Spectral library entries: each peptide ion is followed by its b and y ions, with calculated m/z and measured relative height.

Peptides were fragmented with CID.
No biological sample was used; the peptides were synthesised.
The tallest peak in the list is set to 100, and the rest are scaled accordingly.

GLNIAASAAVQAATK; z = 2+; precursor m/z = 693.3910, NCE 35
248.160 → 29 <y2>
319.198 → 14 <y3>
390.235 → 57 <y4>
398.240 → 14 <b4>
469.277 → 29 <b5>
518.293 → 57 <y5>
540.314 → 43 <b6>
617.362 → 71 <y6>
627.346 → 29 <b7>
688.399 → 29 <y7>
759.436 → 71 <y8>
769.420 → 43 <b9>
846.468 → 100 <y9>
868.489 → 57 <b10>
917.505 → 86 <y10>
988.542 → 100 <y11>
996.547 → 43 <b11>
1067.584 → 29 <b12>
1138.621 → 57 <b13>
1239.669 → 29 <b14>

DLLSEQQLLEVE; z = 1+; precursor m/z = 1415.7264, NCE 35
730.398 → 1 <y6>
814.394 → 4 <b7>
858.457 → 1 <y7>
927.478 → 14 <b8>
1040.562 → 20 <b9>
1169.605 → 37 <b10>
1268.673 → 100 <b11>

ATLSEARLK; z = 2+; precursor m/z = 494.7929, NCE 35
147.113 → 2 <y1>
173.092 → 8 <b2>
260.197 → 5 <y2>
286.176 → 2 <b3>
352.208 → 10 <y6(2+)>
365.198 → 1 <b7(2+)>
373.208 → 5 <b4>
408.751 → 100 <y7(2+)>
416.298 → 8 <y3>
421.740 → 2 <b8(2+)>
459.274 → 35 <y8(2+)>
487.335 → 31 <y4>
616.378 → 31 <y5>
703.410 → 82 <y6>
729.389 → 8 <b7>
816.494 → 30 <y7>
842.473 → 14 <b8>

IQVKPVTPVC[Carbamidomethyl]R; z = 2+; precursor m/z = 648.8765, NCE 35
242.150 → 17 <b2>
341.218 → 11 <b3>
414.723 → 4 <y7(2+)>
469.313 → 2 <b4>
478.771 → 11 <y8(2+)>
528.305 → 6 <y9(2+)>
531.271 → 6 <y4>
566.366 → 2 <b5>
592.334 → 3 <y10(2+)>
632.318 → 6 <y5>
665.434 → 1 <b6>
731.387 → 2 <y6>
766.482 → 3 <b7>
828.440 → 100 <y7>
956.535 → 13 <y8>
1055.603 → 11 <y9>
1122.634 → 1 <b10>

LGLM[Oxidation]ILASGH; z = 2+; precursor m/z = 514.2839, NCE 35
156.077 → 7 <y1>
171.113 → 10 <b2>
213.098 → 22 <y2>
242.629 → 3 <y5(2+)>
284.197 → 22 <b3>
299.171 → 2 <y6(2+)>
300.130 → 35 <y3>
371.167 → 74 <y4>
372.689 → 24 <y7(2+)>
429.231 → 84 <y8(2+)>
431.232 → 44 <b4>
457.742 → 16 <y9(2+)>
484.251 → 100 <y5>
544.316 → 38 <b5>
597.336 → 77 <y6>
657.400 → 48 <b6>
728.438 → 22 <b7>
744.371 → 66 <y7>
815.470 → 4 <b8>
857.455 → 11 <y8>
872.491 → 5 <b9>
914.476 → 24 <y9>

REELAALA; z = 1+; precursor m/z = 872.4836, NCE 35
286.151 → 8 <b2>
345.213 → 1 <y4>
415.194 → 22 <b3>
458.297 → 3 <y5>
528.278 → 13 <b4>
587.340 → 4 <y6>
599.315 → 17 <b5>
670.352 → 31 <b6>
716.383 → 3 <y7>
783.436 → 100 <b7>

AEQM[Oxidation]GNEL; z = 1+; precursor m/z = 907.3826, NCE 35
329.146 → 2 <b3>
476.181 → 12 <b4>
533.202 → 7 <b5>
579.244 → 22 <y5>
647.245 → 19 <b6>
707.303 → 48 <y6>
776.288 → 100 <b7>

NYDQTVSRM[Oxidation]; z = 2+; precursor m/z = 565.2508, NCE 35
166.053 → 18 <y1>
254.631 → 5 <y4(2+)>
278.114 → 16 <b2>
322.154 → 4 <y2>
369.184 → 2 <y6(2+)>
393.140 → 5 <b3>
409.186 → 56 <y3>
426.698 → 7 <y7(2+)>
482.728 → 44 <b8(2+)>
508.255 → 47 <y4>
521.199 → 29 <b4>
609.302 → 56 <y5>
622.247 → 7 <b5>
721.315 → 15 <b6>
737.361 → 11 <y6>
808.347 → 4 <b7>
852.388 → 100 <y7>
964.448 → 47 <b8>

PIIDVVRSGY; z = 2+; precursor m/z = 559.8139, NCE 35
182.081 → 2 <y1>
211.144 → 21 <b2>
324.228 → 9 <b3>
326.135 → 3 <y3>
397.250 → 4 <b7(2+)>
439.255 → 16 <b4>
440.766 → 5 <b8(2+)>
469.277 → 9 <b9(2+)>
482.236 → 16 <y4>
511.287 → 1 <y9(2+)>
538.324 → 13 <b5>
581.304 → 31 <y5>
637.392 → 5 <b6>
680.373 → 21 <y6>
793.493 → 8 <b7>
795.400 → 49 <y7>
880.525 → 1 <b8>
908.484 → 100 <y8>
937.547 → 4 <b9>
1021.568 → 5 <y9>

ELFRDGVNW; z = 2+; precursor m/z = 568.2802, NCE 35
205.097 → 74 <y1>
243.134 → 12 <b2>
319.140 → 100 <y2>
359.680 → 3 <b6(2+)>
390.202 → 3 <b3>
418.208 → 5 <y3>
447.217 → 9 <y7(2+)>
466.235 → 33 <b8(2+)>
475.230 → 17 <y4>
503.759 → 5 <y8(2+)>
546.303 → 91 <b4>
590.257 → 10 <y5>
661.330 → 9 <b5>
718.352 → 3 <b6>
746.358 → 17 <y6>
817.420 → 66 <b7>
893.426 → 34 <y7>
931.463 → 76 <b8>
1006.510 → 2 <y8>

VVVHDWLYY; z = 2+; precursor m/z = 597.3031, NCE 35
182.081 → 21 <y1>
345.145 → 51 <y2>
425.235 → 2 <b7(2+)>
458.229 → 5 <y3>
498.235 → 3 <y7(2+)>
506.766 → 33 <b8(2+)>
550.298 → 1 <b5>
736.378 → 7 <b6>
849.462 → 64 <b7>
995.462 → 4 <y7>
1012.525 → 100 <b8>

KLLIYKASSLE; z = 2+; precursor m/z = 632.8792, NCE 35
242.186 → 16 <b2>
261.145 → 8 <y2>
348.177 → 3 <y3>
355.270 → 23 <b3>
399.206 → 2 <y7(2+)>
415.779 → 2 <b7(2+)>
435.209 → 3 <y4>
455.748 → 2 <y8(2+)>
459.295 → 3 <b8(2+)>
468.354 → 56 <b4>
502.811 → 11 <b9(2+)>
506.246 → 5 <y5>
512.290 → 2 <y9(2+)>
559.353 → 30 <b10(2+)>
568.832 → 12 <y10(2+)>
759.513 → 16 <b6>
797.404 → 99 <y7>
830.550 → 12 <b7>
910.488 → 63 <y8>
917.582 → 14 <b8>
1004.614 → 13 <b9>
1023.572 → 100 <y9>
1117.698 → 11 <b10>
1136.656 → 54 <y10>

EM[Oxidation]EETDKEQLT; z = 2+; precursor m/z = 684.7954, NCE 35
233.150 → 5 <y2>
277.085 → 3 <b2>
361.208 → 2 <y3>
406.128 → 2 <b3>
482.235 → 2 <y8(2+)>
490.251 → 1 <y4>
535.170 → 5 <b4>
546.756 → 8 <y9(2+)>
568.724 → 17 <b9(2+)>
618.346 → 10 <y5>
620.274 → 2 <y10(2+)>
625.266 → 100 <b10(2+)>
636.218 → 6 <b5>
733.373 → 9 <y6>
751.245 → 5 <b6>
834.420 → 8 <y7>
879.340 → 2 <b7>
963.463 → 3 <y8>
1008.383 → 5 <b8>
1092.505 → 7 <y9>
1136.441 → 18 <b9>
1249.525 → 1 <b10>